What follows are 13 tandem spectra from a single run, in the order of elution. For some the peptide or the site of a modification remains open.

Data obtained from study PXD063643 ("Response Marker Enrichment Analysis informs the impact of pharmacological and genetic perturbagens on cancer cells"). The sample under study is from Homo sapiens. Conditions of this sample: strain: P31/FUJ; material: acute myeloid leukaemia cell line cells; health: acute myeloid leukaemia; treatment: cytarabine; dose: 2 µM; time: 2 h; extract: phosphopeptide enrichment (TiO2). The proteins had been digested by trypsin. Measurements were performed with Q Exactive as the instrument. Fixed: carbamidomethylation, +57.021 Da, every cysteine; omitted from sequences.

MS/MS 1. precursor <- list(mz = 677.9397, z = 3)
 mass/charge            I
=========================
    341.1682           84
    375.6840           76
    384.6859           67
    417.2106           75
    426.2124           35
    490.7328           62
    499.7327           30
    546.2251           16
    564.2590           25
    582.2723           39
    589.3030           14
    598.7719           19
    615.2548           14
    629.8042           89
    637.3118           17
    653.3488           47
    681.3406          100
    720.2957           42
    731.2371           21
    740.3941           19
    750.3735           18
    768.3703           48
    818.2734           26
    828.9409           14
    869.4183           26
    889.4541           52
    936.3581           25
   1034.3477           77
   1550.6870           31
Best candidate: RGGHSSVSTESESSSFHSS[Phospho] (75%); alternatively RGGHSSVSTESESSSFHS[Phospho]S (5%)
Taxon: Homo sapiens
Ion assignments, taking the likeliest candidate: 731.2371: y6; 818.2734: y7; 1034.3477: y9; 582.2723: b6; 681.3406: b7; 341.1682: b7²⁺; 768.3703: b8; 384.6859: b8²⁺; 869.4183: b9; 499.7327: b10²⁺; 546.2251: y5-H3PO4; 720.2957: y7-H3PO4; 936.3581: y9-H3PO4; 564.2590: b6-H2O; 375.6840: b8-H2O²⁺; 426.2124: b9-H2O²⁺; 490.7328: b10-H2O²⁺; 598.7719: b12-H2O²⁺; 653.3488: a7

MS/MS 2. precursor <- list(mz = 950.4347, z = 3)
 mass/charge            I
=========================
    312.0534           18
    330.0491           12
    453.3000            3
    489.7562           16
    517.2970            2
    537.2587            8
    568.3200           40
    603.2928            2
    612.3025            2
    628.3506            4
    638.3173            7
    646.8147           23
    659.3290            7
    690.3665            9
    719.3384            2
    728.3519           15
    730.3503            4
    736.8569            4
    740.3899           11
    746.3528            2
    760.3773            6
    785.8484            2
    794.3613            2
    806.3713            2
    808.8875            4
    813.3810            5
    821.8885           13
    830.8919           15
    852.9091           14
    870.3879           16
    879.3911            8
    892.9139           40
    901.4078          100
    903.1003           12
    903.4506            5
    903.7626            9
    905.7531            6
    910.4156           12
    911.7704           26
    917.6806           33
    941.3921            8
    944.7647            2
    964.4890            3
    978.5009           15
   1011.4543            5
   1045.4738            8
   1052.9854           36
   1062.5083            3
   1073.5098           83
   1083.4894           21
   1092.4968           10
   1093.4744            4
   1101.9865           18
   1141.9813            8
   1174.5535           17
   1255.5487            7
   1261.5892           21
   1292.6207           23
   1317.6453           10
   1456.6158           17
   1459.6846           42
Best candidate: DRAPKPPTDGSTS[Phospho]PTSTPSEDQEALGK (85%)
Chemical formula: C114H186N33O50P; Matched intensity: 36%; Taxon: Homo sapiens; Order taken from the database: D1-K5, P6-D9, G10-T12, P14-T15, P18-E20, D21-Q22, E23-K27
Ion assignments: 517.2970: y5; 760.3773: y7; 1073.5098: y10; 537.2587: y10²⁺; 1174.5535: y11; 1261.5892: y12; 1459.6846: y14; 730.3503: y14²⁺; 568.3200: b5; 978.5009: b9; 489.7562: b9²⁺; 612.3025: b12²⁺; 1092.4968: y22-H3PO4²⁺; 603.2928: b12-H2O²⁺; 1292.6207: b13-H3PO4; 646.8147: b13-H3PO4²⁺; 785.8484: b15-H2O²⁺; 944.7647: prec-NH3³⁺

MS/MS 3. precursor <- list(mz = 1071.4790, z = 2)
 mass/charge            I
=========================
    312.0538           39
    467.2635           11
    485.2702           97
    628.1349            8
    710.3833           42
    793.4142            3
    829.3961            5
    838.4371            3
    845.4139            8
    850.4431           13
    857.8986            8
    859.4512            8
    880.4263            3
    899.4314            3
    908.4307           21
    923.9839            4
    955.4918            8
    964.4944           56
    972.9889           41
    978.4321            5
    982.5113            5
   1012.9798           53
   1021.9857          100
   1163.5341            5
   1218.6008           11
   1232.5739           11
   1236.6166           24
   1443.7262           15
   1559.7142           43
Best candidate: LDTGPQSLS[Phospho]GKST[Phospho]PQPPSGK (35%); alternatively LDTGPQS[Phospho]LSGKST[Phospho]PQPPSGK (25%); alternatively LDTGPQSLSGKS[Phospho]T[Phospho]PQPPSGK (10%); alternatively LDTGPQSLS[Phospho]GKS[Phospho]TPQPPSGK (10%)
Ion assignments, taking the likeliest candidate: 485.2702: y5; 710.3833: y7; 978.4321: y9; 1163.5341: y11; 467.2635: y5-H2O; 793.4142: y8-H3PO4; 1232.5739: y12-H3PO4; 829.3961: y16-H3PO4²⁺; 857.8986: y17-H3PO4²⁺; 908.4307: y18-H3PO4²⁺; 1559.7142: b15-H3PO4

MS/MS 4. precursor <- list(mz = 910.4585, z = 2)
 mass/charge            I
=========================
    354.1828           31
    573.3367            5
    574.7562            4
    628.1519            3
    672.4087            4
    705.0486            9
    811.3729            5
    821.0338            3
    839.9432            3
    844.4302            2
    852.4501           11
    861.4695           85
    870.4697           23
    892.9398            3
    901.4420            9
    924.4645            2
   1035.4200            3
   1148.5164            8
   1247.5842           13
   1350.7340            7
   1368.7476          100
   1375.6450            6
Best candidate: ARGS[Phospho]PPTSSNIVQGQIK (85%)
Chemical formula: C73H127N24O28P; Matched intensity: 81%; Taxon: Homo sapiens; Order taken from the database: A1-S4, P5-N10, G14-K17
Ion assignments: 573.3367: y5; 672.4087: y6; 1368.7476: y13; 1035.4200: b10; 1148.5164: b11; 574.7562: b11²⁺; 1247.5842: b12; 1375.6450: b13; 1350.7340: y13-H2O; 354.1828: b4-H3PO4; 861.4695: prec-H3PO4²⁺; 901.4420: prec-H2O²⁺

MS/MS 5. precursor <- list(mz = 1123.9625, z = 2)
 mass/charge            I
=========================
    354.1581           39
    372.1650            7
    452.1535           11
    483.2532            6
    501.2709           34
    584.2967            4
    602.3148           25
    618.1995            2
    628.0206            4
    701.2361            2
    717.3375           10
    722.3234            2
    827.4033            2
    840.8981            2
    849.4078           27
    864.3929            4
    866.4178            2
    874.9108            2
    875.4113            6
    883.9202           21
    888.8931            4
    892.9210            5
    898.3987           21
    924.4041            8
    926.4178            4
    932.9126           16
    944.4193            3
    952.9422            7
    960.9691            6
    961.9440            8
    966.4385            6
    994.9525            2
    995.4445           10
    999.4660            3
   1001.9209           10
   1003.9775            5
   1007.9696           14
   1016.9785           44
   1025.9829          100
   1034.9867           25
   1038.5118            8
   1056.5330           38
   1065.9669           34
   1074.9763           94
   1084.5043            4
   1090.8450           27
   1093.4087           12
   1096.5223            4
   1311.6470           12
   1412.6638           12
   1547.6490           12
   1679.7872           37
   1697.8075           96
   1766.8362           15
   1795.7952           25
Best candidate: FHS[Phospho]PSTTWS[Phospho]PNKDTPQEK (99%)
Chemical formula: C92H137N25O37P2; Matched intensity: 49%; Taxon: Homo sapiens; Order taken from the database: F1-S3, P4-S9, P10-K12, P15-K18
Ion assignments: 501.2709: y4; 602.3148: y5; 717.3375: y6; 1056.5330: y9; 1795.7952: y15; 898.3987: y15²⁺; 483.2532: y4-H2O; 1697.8075: y15-H3PO4; 849.4078: y15-H3PO4²⁺; 932.9126: y16-H3PO4²⁺; 354.1581: b3-H3PO4; 926.4178: b8-H3PO4; 1093.4087: b9-H3PO4; 1001.9209: b17-H3PO4²⁺; 1074.9763: prec-H3PO4²⁺

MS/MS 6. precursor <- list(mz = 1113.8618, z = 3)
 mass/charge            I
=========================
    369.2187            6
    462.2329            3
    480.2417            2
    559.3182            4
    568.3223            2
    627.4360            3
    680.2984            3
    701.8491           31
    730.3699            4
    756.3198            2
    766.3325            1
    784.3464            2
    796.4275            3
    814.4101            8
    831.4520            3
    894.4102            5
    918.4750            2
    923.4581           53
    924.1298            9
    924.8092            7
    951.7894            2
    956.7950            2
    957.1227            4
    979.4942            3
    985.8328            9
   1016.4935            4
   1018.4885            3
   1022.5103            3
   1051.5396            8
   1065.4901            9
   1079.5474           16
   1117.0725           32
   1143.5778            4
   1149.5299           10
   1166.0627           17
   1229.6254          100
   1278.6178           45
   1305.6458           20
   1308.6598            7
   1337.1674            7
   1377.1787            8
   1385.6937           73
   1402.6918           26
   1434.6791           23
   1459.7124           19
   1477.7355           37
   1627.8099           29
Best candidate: GTEPSPGGTPQPSRPVS[Phospho]PAGPPEGVPEEAQPPR (75%); alternatively GTEPSPGGTPQPS[Phospho]RPVSPAGPPEGVPEEAQPPR (15%)
Taxon: Homo sapiens
Ion assignments, taking the likeliest candidate: 369.2187: y3; 568.3223: y5; 923.4581: y8; 462.2329: y8²⁺; 1022.5103: y9; 1079.5474: y10; 1305.6458: y12; 1402.6918: y13; 701.8491: y13²⁺; 1459.7124: y14; 730.3699: y14²⁺; 1627.8099: y16; 814.4101: y16²⁺; 1166.0627: y22²⁺; 1278.6178: y24²⁺; 1434.6791: y28²⁺; 784.3464: b9; 1385.6937: y13-NH3; 1065.4901: y20-NH3²⁺; 1117.0725: y22-H3PO4²⁺; 1229.6254: y24-H3PO4²⁺; 1308.6598: y26-H3PO4²⁺; 1337.1674: y27-H3PO4²⁺; 1377.1787: y27-H2O²⁺; 1477.7355: y30-H3PO4²⁺; 766.3325: b9-H2O; 480.2417: PPEGV internal

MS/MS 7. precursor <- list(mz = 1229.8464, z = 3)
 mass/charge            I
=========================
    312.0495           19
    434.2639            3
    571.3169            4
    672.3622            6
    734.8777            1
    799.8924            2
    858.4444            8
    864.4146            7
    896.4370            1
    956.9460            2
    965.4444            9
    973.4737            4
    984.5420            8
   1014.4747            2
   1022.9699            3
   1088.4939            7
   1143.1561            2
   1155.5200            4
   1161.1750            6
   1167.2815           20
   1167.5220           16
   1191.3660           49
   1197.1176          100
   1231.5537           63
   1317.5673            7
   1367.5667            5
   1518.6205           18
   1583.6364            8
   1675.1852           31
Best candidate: KIALESEGRPEEQMESDNCS[Phospho]GGDDDWTHLSSK (85%); alternatively KIALESEGRPEEQMES[Phospho]DNCSGGDDDWTHLSSK (5%)
Chemical formula: C146H228N43O63PS2; Matched intensity: 23%; Taxon: Homo sapiens; Order taken from the database: K1-R9, P10-M14, S16-D17, N18-S20, G21-D23, L29-K32
Ion assignments, taking the likeliest candidate: 434.2639: y4; 571.3169: y5; 672.3622: y6; 858.4444: y7; 973.4737: y8; 1088.4939: y9; 1317.5673: y12; 984.5420: b9; 799.8924: b14²⁺; 864.4146: b15²⁺; 965.4444: b17²⁺; 1675.1852: b29-H2O²⁺

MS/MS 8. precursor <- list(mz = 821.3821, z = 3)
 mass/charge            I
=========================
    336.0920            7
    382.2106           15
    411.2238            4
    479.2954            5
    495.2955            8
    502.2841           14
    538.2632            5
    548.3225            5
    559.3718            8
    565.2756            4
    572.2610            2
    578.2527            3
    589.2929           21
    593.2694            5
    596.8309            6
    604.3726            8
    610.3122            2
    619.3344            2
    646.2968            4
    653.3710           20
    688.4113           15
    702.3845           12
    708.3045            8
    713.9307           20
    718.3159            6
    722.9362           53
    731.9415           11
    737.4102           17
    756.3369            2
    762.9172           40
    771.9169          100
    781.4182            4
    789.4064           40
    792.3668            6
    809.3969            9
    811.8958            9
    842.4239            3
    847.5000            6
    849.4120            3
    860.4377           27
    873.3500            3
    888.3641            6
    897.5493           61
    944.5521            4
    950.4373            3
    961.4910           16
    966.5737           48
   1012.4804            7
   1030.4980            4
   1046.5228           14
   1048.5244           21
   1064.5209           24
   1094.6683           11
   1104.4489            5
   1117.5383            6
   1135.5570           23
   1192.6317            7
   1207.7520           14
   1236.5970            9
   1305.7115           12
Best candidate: AQS[Phospho]LIDLGSSSSTSSTASLSGNSPK (85%)
Chemical formula: C96H165N28O45P; Matched intensity: 27%; Taxon: Homo sapiens; Order taken from the database: A1-I5, L7-S12, S20-K25
Ion assignments: 589.2929: y6; 702.3845: y7; 789.4064: y8; 860.4377: y9; 961.4910: y10; 1048.5244: y11; 1135.5570: y12; 1236.5970: y13; 593.2694: b5; 708.3045: b6; 572.2610: y6-NH3; 842.4239: y9-H2O; 1117.5383: y12-H2O; 382.2106: b4-H3PO4; 495.2955: b5-H3PO4; 610.3122: b6-H3PO4; 565.2756: a5

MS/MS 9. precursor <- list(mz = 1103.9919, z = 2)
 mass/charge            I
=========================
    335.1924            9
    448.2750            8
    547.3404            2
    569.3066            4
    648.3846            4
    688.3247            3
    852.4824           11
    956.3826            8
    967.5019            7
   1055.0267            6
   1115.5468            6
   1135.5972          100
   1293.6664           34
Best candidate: AASADS[Phospho]TTEGTPADGFTVLSTK (30%); alternatively AAS[Phospho]ADSTTEGTPADGFTVLSTK (25%); alternatively AASADST[Phospho]TEGTPADGFTVLSTK (20%); alternatively AASADSTT[Phospho]EGTPADGFTVLSTK (15%)
Taxon: Homo sapiens
Ion assignments, taking the likeliest candidate: 335.1924: y3; 448.2750: y4; 547.3404: y5; 648.3846: y6; 852.4824: y8; 967.5019: y9; 1135.5972: y11; 1293.6664: y13

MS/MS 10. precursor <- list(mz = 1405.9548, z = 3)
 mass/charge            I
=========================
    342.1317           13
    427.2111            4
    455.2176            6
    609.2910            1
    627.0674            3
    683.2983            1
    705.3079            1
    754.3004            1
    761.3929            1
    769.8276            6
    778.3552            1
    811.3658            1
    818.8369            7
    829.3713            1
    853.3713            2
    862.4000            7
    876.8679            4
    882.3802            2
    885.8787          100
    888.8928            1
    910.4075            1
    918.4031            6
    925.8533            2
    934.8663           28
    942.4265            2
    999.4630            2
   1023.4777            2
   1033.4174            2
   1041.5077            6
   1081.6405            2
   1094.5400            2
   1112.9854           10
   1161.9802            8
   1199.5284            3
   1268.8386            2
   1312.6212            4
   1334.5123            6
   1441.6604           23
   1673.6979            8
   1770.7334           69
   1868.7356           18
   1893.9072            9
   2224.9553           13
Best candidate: LGLGIDEDEVAAEEPNAAVPDEIPPLEGDEDAS[Phospho]RMEEVD (90%)
Chemical formula: C173H272N43O75PS; Matched intensity: 84%; Taxon: Homo sapiens; Order taken from the database: L1-E9, A11-E13, P15-V19, P20-I23, P24-S33, R34-D39
Ion assignments: 778.3552: y6; 1868.7356: y16; 934.8663: y16²⁺; 1161.9802: y20²⁺; 942.4265: b9; 1041.5077: b10; 1312.6212: b13; 1441.6604: b14; 1893.9072: b19; 918.4031: y8-H3PO4; 1033.4174: y9-H3PO4; 1334.5123: y12-H3PO4; 1673.6979: y15-H3PO4; 1770.7334: y16-H3PO4; 885.8787: y16-H3PO4²⁺; 925.8533: y16-H2O²⁺; 2224.9553: y20-H3PO4; 1112.9854: y20-H3PO4²⁺; 1094.5400: b11-H2O; 342.1317: PDE internal; 609.2910: PPLEGD internal

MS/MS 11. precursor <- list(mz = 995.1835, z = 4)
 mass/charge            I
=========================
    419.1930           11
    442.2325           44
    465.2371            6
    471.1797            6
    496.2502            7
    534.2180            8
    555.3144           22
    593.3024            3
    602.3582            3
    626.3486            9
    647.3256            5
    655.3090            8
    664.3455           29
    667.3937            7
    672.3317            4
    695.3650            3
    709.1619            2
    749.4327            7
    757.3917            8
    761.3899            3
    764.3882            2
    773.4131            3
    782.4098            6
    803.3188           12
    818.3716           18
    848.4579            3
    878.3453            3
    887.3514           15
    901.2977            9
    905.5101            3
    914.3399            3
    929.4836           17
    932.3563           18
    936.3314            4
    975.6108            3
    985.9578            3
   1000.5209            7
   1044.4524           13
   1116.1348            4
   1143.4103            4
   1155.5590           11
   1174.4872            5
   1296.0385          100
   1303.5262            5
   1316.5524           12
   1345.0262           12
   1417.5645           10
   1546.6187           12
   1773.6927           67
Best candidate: [Acetyl]-SAAGLLAPAPAQAGAPPAPEYYPEEDEELES[Phospho]AEDDER (90%)
Chemical formula: C168H250N41O69P; Matched intensity: 63%; Taxon: Homo sapiens; Order taken from the database: S1-L5, P8-A15, P16-Y22, P23-E28, L29-E30, S31-E33, D35-R37
Ion assignments: 419.1930: y3; 534.2180: y4; 901.2977: y7; 1143.4103: y9; 936.3314: y15²⁺; 1345.0262: y22²⁺; 442.2325: b5; 555.3144: b6; 626.3486: b7; 803.3188: y7-H3PO4; 932.3563: y8-H3PO4; 1174.4872: y10-H3PO4; 1303.5262: y11-H3PO4; 1773.6927: y15-H3PO4; 887.3514: y15-H3PO4²⁺; 1296.0385: y22-H3PO4²⁺; 496.2502: PAQAGA internal; 655.3090: PPAPEY internal

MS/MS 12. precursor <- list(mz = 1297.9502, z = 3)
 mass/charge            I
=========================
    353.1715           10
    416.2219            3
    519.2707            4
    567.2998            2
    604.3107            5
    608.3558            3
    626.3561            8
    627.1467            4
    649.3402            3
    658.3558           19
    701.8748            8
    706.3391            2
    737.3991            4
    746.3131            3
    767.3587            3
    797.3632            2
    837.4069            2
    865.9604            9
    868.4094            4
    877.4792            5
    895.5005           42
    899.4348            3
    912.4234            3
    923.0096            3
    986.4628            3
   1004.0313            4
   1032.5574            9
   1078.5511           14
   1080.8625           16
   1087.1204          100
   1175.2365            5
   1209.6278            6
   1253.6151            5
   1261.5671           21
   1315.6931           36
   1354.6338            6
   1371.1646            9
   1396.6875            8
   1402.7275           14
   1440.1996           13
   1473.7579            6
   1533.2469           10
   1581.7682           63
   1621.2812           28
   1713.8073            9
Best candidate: QIQPS[Phospho]PPWSYDQSYQYLGSIASPSVHPATPISPGR (30%); alternatively QIQPSPPWSYDQS[Phospho]YQYLGSIASPSVHPATPISPGR (25%); alternatively QIQPSPPWSYDQSY[Phospho]QYLGSIASPSVHPATPISPGR (20%); alternatively QIQPSPPWS[Phospho]YDQSYQYLGSIASPSVHPATPISPGR (5%)
Taxon: Homo sapiens
Ion assignments, taking the likeliest candidate: 416.2219: y4; 626.3561: y6; 895.5005: y9; 1032.5574: y10; 1315.6931: y13; 658.3558: y13²⁺; 1402.7275: y14; 701.8748: y14²⁺; 1473.7579: y15; 737.3991: y15²⁺; 865.9604: y18²⁺; 1004.0313: y20²⁺; 608.3558: y6-H2O; 877.4792: y9-H2O; 649.3402: y13-H2O²⁺; 1621.2812: y30-NH3²⁺; 746.3131: PPWSYD internal

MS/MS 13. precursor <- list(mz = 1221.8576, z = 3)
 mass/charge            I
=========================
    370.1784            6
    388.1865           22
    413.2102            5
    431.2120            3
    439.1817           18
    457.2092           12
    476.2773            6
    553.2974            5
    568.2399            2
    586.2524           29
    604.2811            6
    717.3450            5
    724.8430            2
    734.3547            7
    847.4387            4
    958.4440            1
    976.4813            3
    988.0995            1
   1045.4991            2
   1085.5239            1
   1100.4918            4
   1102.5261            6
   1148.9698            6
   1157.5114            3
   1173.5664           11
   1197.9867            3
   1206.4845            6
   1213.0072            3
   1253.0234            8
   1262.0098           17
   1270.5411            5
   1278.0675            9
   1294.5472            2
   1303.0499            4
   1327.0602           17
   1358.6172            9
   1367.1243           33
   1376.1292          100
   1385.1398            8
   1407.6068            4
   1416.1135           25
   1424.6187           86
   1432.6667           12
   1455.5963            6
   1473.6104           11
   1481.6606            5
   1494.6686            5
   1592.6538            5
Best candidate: [Acetyl]-MITSELPVLQDSTNETTAHS[Phospho]DAGS[Phospho]ELEETEVK (30%); alternatively [Acetyl]-MITSELPVLQDS[Phospho]TNETTAHSDAGS[Phospho]ELEETEVK (25%); alternatively [Acetyl]-MITSELPVLQDSTNET[Phospho]TAHSDAGS[Phospho]ELEETEVK (15%); alternatively [Acetyl]-MITSELPVLQDSTNETT[Phospho]AHSDAGS[Phospho]ELEETEVK (10%)
Taxon: Homo sapiens
Ion assignments, taking the likeliest candidate: 476.2773: y4; 734.3547: y6; 847.4387: y7; 976.4813: y8; 388.1865: b3; 717.3450: b6; 1045.4991: y9-H3PO4; 1102.5261: y10-H3PO4; 1173.5664: y11-H3PO4; 1455.5963: y13-H3PO4; 1592.6538: y14-H3PO4; 1148.9698: y21-H3PO4²⁺; 1206.4845: y22-H3PO4²⁺; 1327.0602: y24-H3PO4²⁺; 1481.6606: y27-H3PO4²⁺; 370.1784: b3-H2O; 457.2092: b4-H2O; 586.2524: b5-H2O; 431.2120: ITSE internal; 553.2974: PVLQD internal